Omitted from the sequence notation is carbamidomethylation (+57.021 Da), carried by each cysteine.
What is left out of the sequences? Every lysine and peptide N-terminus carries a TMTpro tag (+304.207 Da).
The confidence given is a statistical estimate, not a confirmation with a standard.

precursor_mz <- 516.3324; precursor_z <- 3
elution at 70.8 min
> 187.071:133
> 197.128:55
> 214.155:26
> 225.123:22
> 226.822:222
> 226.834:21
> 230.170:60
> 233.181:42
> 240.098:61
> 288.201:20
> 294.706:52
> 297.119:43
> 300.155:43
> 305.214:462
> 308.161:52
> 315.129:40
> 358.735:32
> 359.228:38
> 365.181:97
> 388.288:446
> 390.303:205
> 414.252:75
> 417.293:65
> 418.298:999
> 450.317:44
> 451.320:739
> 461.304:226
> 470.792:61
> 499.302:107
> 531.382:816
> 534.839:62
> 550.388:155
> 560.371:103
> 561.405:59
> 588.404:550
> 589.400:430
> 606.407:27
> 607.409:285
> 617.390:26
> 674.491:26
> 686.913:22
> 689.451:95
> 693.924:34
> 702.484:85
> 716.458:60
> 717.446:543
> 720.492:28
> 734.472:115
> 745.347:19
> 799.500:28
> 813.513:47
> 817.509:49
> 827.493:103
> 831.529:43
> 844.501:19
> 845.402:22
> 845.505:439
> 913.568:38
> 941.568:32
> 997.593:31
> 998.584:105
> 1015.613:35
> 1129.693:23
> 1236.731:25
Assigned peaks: no ion series assigned
Top candidate: unidentified
Observed mass: 1545.975 Da

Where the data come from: Proteolytic enzyme: trypsin. Measurements were performed with Orbitrap Fusion Lumos as the instrument.